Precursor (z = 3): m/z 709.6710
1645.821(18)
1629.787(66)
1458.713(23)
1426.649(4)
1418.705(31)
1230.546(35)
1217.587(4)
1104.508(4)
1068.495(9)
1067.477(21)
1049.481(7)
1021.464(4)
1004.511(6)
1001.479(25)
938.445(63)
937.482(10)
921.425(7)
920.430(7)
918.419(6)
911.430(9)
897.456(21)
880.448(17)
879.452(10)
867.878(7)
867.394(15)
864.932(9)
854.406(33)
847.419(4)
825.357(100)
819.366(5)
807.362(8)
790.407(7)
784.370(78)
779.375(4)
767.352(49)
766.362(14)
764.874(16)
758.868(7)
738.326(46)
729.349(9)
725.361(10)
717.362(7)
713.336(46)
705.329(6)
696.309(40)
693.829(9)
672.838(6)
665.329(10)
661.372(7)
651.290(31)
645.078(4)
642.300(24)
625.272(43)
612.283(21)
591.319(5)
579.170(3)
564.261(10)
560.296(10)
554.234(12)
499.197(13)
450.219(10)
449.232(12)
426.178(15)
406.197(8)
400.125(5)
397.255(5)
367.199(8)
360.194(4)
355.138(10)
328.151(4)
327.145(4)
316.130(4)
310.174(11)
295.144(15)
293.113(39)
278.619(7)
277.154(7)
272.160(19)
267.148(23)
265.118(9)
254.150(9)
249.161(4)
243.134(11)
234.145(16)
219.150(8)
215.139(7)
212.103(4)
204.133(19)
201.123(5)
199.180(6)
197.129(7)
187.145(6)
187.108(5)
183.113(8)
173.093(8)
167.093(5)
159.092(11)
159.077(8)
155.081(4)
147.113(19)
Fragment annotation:
147.113	y1
159.092	imm(W)
173.093	y3-H2O++
183.113	internal-LS-H2O
201.123	internal-LS
215.139	internal-EL-CO
234.145	y2
243.134	internal-EL
249.161	internal-IY-CO
265.118	internal-YE-CO
277.154	internal-IY
293.113	internal-YE
355.138	b2-NH3
406.197	internal-IYE
426.178	b3-NH3
450.219	y4
554.234	b4-NH3
564.261	y5
625.272	b5-NH3
642.300	b5
651.290	y6
696.309	b6-NH3
713.336	b6
738.326	y7
766.362	b7-H2O
767.352	b7-NH3
784.370	b7
825.357	y8
879.452	b8-H2O
897.456	b8
920.430	y9-H2O
938.445	y9
1049.481	y10-H2O
1067.477	y10
1230.546	y11
Candidates, best first:
- (+57.02)-QWAQAAAIYELSSSNSESK (prob. 25%)
Measured neutral mass: 2125.991 Da

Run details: Species: Flavobacterium johnsoniae. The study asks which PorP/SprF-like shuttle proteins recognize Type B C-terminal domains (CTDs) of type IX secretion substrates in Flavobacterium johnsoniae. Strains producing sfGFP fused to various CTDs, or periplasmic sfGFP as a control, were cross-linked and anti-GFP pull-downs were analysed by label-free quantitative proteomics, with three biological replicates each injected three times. Recorded for this sample: strain: CJ1827 (streptomycin-resistant derivative of ATCC 17061); material: cell lysate; medium: Casitone Yeast Extract (CYE); extract: anti-GFP co-immunoprecipitation after DSSO cross-linking. The proteins had been digested by trypsin. The data come from Q Exactive Plus. Fragments with a clear isotope pattern were recalculated as singly charged ions.